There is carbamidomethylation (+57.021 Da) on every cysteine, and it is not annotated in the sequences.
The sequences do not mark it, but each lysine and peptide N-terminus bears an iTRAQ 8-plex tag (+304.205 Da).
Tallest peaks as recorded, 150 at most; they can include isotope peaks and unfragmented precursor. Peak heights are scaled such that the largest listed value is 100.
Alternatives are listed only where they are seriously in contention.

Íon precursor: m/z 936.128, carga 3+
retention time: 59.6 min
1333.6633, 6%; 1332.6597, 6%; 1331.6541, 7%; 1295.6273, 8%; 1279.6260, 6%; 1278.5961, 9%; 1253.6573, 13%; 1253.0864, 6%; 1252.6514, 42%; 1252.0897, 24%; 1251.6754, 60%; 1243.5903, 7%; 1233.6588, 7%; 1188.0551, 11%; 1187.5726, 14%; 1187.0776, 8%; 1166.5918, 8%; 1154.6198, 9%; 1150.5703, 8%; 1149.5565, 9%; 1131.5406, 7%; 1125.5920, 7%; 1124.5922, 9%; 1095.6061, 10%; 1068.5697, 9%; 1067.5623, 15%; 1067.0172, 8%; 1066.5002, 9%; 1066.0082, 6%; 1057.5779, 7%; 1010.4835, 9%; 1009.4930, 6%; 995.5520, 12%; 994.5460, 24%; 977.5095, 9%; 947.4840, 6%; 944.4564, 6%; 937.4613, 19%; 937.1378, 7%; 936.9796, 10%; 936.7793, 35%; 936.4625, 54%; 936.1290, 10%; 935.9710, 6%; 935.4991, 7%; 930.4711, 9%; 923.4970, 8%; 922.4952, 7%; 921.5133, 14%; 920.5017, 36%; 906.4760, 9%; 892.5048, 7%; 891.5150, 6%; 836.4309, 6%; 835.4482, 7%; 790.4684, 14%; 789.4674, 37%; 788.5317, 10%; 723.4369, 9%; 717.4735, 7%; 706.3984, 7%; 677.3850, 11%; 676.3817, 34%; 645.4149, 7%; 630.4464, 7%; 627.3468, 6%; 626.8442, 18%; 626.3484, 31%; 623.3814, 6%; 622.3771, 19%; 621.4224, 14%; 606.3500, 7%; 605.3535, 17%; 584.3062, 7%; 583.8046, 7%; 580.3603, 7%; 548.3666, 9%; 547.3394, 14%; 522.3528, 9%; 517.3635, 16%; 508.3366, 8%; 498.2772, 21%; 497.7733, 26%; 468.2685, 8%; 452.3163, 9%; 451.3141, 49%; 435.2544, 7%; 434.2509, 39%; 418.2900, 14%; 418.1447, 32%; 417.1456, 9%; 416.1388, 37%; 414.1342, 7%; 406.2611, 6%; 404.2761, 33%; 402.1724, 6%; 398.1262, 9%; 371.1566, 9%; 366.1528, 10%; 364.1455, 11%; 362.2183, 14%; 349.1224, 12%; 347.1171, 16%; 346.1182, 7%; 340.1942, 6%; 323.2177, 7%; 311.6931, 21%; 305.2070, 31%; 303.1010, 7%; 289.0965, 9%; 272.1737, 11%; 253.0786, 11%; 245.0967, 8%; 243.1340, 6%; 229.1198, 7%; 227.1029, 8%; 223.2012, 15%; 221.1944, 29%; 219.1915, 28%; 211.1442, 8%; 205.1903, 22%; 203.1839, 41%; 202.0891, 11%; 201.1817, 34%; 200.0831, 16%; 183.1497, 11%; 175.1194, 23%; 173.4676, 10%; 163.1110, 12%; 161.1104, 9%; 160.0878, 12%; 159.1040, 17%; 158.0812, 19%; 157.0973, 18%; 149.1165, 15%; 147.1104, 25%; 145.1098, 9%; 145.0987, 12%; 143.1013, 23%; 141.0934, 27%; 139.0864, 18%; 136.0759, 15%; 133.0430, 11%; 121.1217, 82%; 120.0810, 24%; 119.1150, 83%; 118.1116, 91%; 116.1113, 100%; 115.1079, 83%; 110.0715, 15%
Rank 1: ELELMFGCQVEGDAAETPPRPR (confidence 0.99)
Chemical formula: C113[13C]7H192N33[15N]O39S2
Matched intensity: 42%
Bond coverage: 15 of 21
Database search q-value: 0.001
Observed mass: 2805.362 Da
Fragment ions: {"115.1079": "reporter ion", "116.1113": "reporter ion", "118.1116": "reporter ion", "119.1150": "reporter ion", "121.1217": "reporter ion", "133.0430": "imm C(cam)", "175.1194": "y1", "272.1737": "y2", "311.6931": "y5++", "346.1182": "internal GCQ", "362.2183": "y6++", "406.2611": "a1", "434.2509": "b1", "435.2544": "b1 iso1", "497.7733": "y9++", "498.2772": "y9++ iso1", "547.3394": "b2", "583.8046": "y11++", "584.3062": "y11++ iso1", "605.3535": "y5-NH3", "622.3771": "y5", "623.3814": "y5 iso1", "676.3817": "b3", "677.3850": "b3 iso1", "706.3984": "y6-NH3", "723.4369": "y6", "789.4674": "b4", "790.4684": "b4 iso1", "835.4482": "y7-NH3", "906.4760": "y8-NH3", "920.5017": "b5", "921.5133": "b5 iso1", "923.4970": "y8", "930.4711": "precursor-NH3+++", "936.1290": "precursor+++", "977.5095": "y9-NH3", "994.5460": "y9", "995.5520": "y9 iso1", "1066.0082": "y19++", "1067.5623": "b6", "1068.5697": "b6 iso1", "1124.5922": "b7", "1125.5920": "b7 iso1", "1149.5565": "y11-NH3", "1166.5918": "y11", "1187.0776": "y21++", "1187.5726": "y21++ iso1", "1278.5961": "y12-NH3", "1295.6273": "y12"}

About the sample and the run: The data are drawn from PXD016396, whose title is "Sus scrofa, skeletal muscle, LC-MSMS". organism=Sus scrofa domesticus. The sample: run type: fraction series; strain: Duroc x Landrace x Large White crossbred; material: longissimus dorsi skeletal muscle; multiplexed diets: control (1.31% lysine), lysine deficiency (0.83% lysine), lysine rescue, pooled reference; fraction: 12. The protease used was trypsin. MS2 spectra: HCD, acquired on Orbitrap Fusion.